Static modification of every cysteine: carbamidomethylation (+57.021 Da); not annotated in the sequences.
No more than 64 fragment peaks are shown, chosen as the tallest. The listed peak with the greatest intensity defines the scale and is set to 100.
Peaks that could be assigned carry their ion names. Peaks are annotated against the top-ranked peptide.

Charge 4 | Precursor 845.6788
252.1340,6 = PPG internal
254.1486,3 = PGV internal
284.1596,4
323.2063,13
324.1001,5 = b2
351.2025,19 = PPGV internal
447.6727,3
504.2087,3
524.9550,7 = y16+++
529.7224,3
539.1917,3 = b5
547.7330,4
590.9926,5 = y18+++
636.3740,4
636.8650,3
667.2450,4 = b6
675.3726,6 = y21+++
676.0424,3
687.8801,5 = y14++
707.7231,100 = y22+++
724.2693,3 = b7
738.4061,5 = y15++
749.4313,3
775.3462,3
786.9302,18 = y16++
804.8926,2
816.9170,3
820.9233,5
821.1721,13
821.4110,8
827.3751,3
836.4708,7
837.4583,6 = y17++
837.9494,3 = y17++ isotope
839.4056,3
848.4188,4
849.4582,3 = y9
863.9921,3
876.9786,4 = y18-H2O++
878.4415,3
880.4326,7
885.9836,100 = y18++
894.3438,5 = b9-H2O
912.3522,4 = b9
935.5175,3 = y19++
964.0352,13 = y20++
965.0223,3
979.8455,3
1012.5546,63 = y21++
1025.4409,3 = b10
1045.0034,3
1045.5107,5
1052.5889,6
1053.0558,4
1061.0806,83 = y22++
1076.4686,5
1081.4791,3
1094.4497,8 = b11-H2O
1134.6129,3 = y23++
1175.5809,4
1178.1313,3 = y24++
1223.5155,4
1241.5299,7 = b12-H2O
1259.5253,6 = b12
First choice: YCSGAQGSTLSFPPGVPTPTAVAQRPAPSGPAPR
Match confidence: high, 99%
Modified residues: only the fixed ones
Molecular formula: C148H231N43O46S
Calculated monoisotopic mass: 3378.6779 Da
Precursor error: +2.4 ppm
Explained intensity: 77%
Cleavages seen: 17 of 33
Taxon: Mus musculus
Measured neutral mass: 3378.686 Da

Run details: The origin of the sample is Mus musculus. Experimental condition: strain: E14TG2a embryonic stem cells; material: nuclear extract; genotype: 3xHA-E2F6 expressing; treatment: anti-HA immunoprecipitation. The data come from Q Exactive Plus.